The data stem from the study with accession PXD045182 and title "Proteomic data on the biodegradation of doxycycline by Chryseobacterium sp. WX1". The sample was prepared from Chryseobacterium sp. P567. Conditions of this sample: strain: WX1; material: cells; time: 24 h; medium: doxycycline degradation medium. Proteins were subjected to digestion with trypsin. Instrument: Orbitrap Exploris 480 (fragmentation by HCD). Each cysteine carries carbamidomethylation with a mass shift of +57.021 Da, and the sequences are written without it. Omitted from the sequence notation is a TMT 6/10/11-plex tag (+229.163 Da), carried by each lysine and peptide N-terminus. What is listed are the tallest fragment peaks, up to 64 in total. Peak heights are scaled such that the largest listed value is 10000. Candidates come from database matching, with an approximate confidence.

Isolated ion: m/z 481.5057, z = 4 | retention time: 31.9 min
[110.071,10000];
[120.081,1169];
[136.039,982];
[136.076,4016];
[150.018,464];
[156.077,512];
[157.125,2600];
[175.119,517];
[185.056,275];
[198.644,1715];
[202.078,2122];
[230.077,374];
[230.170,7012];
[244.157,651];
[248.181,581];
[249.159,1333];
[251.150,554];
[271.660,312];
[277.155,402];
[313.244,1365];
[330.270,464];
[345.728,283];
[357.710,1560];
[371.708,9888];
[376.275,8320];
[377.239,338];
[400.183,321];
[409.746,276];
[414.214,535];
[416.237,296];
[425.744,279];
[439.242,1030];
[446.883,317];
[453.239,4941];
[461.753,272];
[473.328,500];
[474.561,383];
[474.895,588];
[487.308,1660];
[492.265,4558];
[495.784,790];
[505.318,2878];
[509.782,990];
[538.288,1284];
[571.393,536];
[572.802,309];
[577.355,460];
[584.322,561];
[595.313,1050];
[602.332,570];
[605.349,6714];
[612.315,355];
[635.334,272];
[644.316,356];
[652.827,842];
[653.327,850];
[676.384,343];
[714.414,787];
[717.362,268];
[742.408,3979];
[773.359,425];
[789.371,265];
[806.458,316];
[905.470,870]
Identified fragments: y(1) +K 376.275, y(2) +E 505.318, b(1) +F 377.239, b(2) +D 492.265, b(3) +L 605.349, b(4) +H 742.408, b(4)++ 371.708, b(5) +Y 905.470, b(5)++ 453.239, b(6)++ +I 509.782, b(7)++ +G 538.288, b(8)++ +N 595.313, b(9)++ +D 652.827, y(2)-H2O 487.308, y(2)-H2O++ 244.157, y(3)-NH3 602.332, y(4)-NH3 717.362, b(9)-NH3++ 644.316, a(3) 577.355, a(4) 714.414, int ND 230.077, int YI-CO 249.159, int LH 251.150, int YI 277.155, int IGND 400.183, int LHY 414.214, imm H 110.071, imm F 120.081, imm Y 136.076, cleaved tag 230.170, b(9)++ M+1 653.327
Match: FDLHYIGNDNEK
How sure: near certain, 99%
Mods: only the fixed ones | Elemental formula: C81[13C]8H133N19[15N]2O26 | Calculated monoisotopic mass: 1921.9940 Da | Mass error: -0.1 ppm | Explained intensity: 78% | Bond coverage: 11 of 11 | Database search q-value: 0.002 | Neutral mass: 1921.994 Da